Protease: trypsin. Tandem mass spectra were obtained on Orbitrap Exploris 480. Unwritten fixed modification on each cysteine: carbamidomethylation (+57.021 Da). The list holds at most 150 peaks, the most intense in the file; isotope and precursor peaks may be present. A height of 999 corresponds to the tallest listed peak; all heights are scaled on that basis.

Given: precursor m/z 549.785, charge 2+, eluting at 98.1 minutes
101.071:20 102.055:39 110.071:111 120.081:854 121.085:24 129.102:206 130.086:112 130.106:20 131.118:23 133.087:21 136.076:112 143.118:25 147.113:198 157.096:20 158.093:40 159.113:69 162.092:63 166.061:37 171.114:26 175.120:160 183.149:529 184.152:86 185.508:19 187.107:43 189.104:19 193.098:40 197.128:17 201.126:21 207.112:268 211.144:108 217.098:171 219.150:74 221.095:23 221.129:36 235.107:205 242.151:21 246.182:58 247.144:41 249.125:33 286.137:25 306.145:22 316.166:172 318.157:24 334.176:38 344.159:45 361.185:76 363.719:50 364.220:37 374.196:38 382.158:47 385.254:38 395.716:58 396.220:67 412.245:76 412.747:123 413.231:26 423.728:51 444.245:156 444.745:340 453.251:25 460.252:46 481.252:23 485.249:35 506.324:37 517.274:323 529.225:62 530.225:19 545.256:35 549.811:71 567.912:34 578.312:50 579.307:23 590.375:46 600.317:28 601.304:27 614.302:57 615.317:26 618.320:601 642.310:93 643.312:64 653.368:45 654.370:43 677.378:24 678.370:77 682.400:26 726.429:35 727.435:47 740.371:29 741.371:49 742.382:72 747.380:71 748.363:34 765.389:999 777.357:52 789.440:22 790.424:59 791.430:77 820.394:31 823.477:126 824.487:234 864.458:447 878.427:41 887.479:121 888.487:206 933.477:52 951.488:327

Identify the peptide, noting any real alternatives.
FSVFTGVGER 99%

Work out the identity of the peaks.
{"175.12": "y1", "361.19": "y3", "460.25": "y4", "517.27": "y5", "618.32": "y6", "765.39": "y7", "864.46": "y8", "951.49": "y9", "235.11": "b2", "334.18": "b3", "158.09": "y1-NH3", "344.16": "y3-NH3", "747.38": "y7-H2O", "748.36": "y7-NH3", "374.20": "y7-H2O++", "423.73": "y8-H2O++", "933.48": "y9-H2O", "217.10": "b2-H2O", "316.17": "b3-H2O", "207.11": "a2", "129.10": "GV-CO internal", "157.10": "GV internal", "159.11": "SV-CO internal", "187.11": "SV internal", "219.15": "VF-CO internal", "221.13": "FT-CO internal", "247.14": "VF internal", "249.13": "FT internal", "286.14": "VGE internal", "306.15": "FTG internal", "102.06": "imm(E)", "120.08": "imm(F)", "121.09": "imm(F) iso1", "130.11": "GV-CO internal iso1"}

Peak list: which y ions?
y1, y3, y4, y5, y6, y7, y8 and y9.

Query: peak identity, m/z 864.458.
Ion y8 is the peak at m/z 864.458: the last 8 residues (VFTGVGER), charge 1+.